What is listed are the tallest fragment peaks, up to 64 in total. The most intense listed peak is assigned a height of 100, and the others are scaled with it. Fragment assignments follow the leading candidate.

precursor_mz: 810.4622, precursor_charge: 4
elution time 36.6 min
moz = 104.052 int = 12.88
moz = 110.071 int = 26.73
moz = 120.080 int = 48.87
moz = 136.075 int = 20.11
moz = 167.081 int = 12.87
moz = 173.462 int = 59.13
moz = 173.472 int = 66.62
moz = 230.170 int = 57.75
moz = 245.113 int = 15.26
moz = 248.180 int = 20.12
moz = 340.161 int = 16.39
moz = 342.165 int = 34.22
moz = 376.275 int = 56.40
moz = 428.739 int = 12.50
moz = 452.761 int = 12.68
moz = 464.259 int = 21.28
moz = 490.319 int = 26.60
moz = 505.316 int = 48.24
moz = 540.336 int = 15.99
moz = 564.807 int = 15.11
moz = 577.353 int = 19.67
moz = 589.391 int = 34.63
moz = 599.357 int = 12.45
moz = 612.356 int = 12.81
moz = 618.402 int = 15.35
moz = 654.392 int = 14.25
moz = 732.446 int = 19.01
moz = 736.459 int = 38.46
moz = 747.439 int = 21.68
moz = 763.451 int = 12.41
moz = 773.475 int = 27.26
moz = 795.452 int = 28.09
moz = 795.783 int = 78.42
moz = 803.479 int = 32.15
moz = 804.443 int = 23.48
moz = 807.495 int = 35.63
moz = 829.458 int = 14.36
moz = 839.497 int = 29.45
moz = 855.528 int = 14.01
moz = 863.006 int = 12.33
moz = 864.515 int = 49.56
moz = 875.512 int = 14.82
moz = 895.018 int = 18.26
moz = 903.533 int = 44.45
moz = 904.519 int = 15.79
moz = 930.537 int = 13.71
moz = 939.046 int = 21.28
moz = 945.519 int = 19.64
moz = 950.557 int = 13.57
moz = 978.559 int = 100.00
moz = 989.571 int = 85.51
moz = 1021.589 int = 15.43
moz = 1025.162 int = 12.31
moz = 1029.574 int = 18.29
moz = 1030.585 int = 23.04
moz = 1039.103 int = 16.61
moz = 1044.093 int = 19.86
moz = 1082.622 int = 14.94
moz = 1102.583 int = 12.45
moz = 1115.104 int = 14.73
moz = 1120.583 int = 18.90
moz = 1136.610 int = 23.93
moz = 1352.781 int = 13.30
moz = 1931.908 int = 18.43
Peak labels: 376.275 -> y1, 505.316 -> y2, 618.402 -> y3, 732.446 -> y4, 803.479 -> y5, 1021.589 -> y7, 1136.610 -> y8, 747.439 -> y9²⁺, 839.497 -> y11²⁺, 903.533 -> y12²⁺, 939.046 -> y13²⁺, 989.571 -> y14²⁺, 1039.103 -> y15²⁺, 1082.622 -> y16²⁺, 490.319 -> b2, 589.391 -> b3, 736.459 -> b4, 807.495 -> b5, 864.515 -> b6, 978.559 -> b7, 895.018 -> y12-NH3²⁺, 930.537 -> y13-NH3²⁺, 1030.585 -> y15-NH3²⁺, 340.161 -> int AGNP, 120.080 -> immonium F, 230.170 -> tag ion
Sequence: [+229.1629]-IFVFAGNPSVTAQALK[+229.1629]DFAANLEK[+229.1629], confident, 99%
Modifications: a TMT 6/10/11-plex tag on the N-terminus, a TMT 6/10/11-plex tag on K16 and a TMT 6/10/11-plex tag on K24
Chemical formula: C142[13C]12H243N32[15N]3O40
Theoretical neutral mass: 3237.8370 Da
Error: -5.3 ppm
Matched intensity: 53%
Bond coverage: 20 of 23
Source protein: Phenol 2-monooxygenase-like protein (CTHT_0016100, G0S261)
Taxon: Chaetomium thermophilum
Measured neutral mass: 3237.820 Da

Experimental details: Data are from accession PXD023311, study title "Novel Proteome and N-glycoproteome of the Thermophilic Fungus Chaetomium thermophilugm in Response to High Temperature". Sample origin: Thermochaetoides thermophila. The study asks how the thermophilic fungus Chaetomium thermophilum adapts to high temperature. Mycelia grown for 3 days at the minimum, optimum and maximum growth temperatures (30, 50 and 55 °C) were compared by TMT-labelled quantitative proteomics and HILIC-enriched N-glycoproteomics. Proteolysis was carried out with trypsin. Instrument: Q Exactive Plus, HCD.